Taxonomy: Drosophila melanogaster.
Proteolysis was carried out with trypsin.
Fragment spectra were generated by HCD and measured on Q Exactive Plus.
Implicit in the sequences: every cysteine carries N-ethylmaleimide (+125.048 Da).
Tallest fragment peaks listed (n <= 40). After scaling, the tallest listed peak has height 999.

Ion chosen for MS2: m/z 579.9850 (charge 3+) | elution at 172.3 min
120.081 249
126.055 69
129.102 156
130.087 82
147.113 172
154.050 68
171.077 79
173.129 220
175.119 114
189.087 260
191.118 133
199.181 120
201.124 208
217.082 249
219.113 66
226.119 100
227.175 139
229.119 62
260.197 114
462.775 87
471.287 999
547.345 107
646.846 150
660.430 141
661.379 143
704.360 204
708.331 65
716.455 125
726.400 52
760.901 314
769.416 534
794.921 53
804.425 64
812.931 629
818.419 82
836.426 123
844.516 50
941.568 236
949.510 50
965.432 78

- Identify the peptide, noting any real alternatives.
  LSSEYRNDILSSILK, 99%

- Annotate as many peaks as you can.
  y14++ = 812.931, y13++ = 769.416, y13-NH3++ = 760.901, SE-CO internal = 189.087, SE internal = 217.082, a2 = 173.129, b2 = 201.124, y1 = 147.113, y1-H2O = 129.102, y11++ = 661.379, y6 = 660.430, IL internal = 227.175, IL-CO internal = 199.181, y2 = 260.197, y5 = 547.345, y1-NH3 = 130.087, b8 = 965.432, y14-NH3++ = 804.425, DI internal = 229.119

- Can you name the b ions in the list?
  b2 and b8.

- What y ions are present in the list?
  y1, y2, y5, y6, y11, y13 and y14.